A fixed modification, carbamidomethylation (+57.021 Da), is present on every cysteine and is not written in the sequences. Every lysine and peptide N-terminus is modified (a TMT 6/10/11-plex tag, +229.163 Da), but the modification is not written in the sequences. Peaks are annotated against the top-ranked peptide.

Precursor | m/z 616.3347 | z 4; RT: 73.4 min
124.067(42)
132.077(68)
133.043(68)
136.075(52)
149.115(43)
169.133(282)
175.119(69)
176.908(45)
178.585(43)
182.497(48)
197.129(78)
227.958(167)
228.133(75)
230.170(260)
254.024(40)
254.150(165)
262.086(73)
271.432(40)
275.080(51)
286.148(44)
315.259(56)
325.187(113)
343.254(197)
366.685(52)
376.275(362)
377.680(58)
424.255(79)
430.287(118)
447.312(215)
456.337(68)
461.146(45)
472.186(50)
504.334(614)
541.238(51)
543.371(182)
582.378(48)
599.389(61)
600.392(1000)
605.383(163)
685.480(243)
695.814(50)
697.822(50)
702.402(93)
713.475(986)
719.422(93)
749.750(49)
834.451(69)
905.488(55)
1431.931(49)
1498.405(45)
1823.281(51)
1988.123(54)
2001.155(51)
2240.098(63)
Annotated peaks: 376.275 is y1+, 447.312 is y2+, 504.334 is y3+, 605.383 is y4+, 719.422 is y5+, 834.451 is y6+, 905.488 is y7+, 343.254 is b1+, 430.287 is b2+, 543.371 is b3+, 600.392 is b4+, 713.475 is b5+, 702.402 is y5-NH3+, 582.378 is b4-H2O+, 315.259 is a1+, 685.480 is a5+, 169.133 is int. PV-CO, 197.129 is int. PV, 228.133 is int. VGA, 254.150 is int. PVG, 262.086 is int. M(ox)N, 275.080 is int. NC, 325.187 is int. PVGA, 424.255 is int. PVGAV, 461.146 is int. NCAD, 133.043 is immonium C(cam), 230.170 is whole tag
Candidates, best first:
1. ISLGLPVGAVM(ox)NCADNTGAK: confident
Formula: C99[13C]8H182N26[15N]2O33S2
Error: +0.9 ppm
Intensity explained: 79%
Order not fixed by the main ion series: P6-C13

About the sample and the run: organism=Drosophila melanogaster. Recorded for this sample: material: embryos; time: 18-24 h after egg laying; extract: anti-HA immunoprecipitation; mixed conditions: BRWD3-HA IP and Oregon-R control IP, 3 replicates each. Cleaved with trypsin. Acquisition details: instrument Orbitrap Fusion, fragmentation HCD.